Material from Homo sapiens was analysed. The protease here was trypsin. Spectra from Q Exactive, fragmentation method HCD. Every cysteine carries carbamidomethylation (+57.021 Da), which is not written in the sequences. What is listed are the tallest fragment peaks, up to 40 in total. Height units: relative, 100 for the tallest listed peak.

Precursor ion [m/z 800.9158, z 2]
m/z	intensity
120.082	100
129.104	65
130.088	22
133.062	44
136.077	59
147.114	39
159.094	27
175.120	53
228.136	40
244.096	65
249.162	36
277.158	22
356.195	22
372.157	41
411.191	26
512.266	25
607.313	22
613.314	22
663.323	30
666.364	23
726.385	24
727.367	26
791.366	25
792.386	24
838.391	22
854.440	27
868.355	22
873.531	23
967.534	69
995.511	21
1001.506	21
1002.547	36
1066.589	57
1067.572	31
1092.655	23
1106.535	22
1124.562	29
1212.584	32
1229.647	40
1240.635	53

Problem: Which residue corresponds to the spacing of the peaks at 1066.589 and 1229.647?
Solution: It works out to 163.058, which fits tyrosine (Y) (residue mass 163.063).

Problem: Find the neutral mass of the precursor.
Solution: From (m/z − 1.00728) × 2 we get 1599.817 Da.

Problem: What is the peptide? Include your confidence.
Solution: DQQYVIQLTSMFK, confident, 99%

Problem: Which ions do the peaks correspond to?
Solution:
120.08,Imm-F
129.10,y1-H2O
130.09,y1-NH3
136.08,Imm-Y
147.11,y1
244.10,b2
277.16,y2-NH3
372.16,b3
726.39,y6
792.39,precursor-NH3²⁺
854.44,y7
967.53,y8
1066.59,y9
1229.65,y10

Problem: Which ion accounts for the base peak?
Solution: m/z 120.082, ion Imm-F, the immonium ion of phenylalanine.

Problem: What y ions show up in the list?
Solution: y1, y6, y7, y8, y9 and y10.

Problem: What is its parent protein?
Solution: Fanconi anemia group I protein (FANCI, Q9NVI1), residues 170 to 182.

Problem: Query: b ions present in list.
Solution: b2 and b3.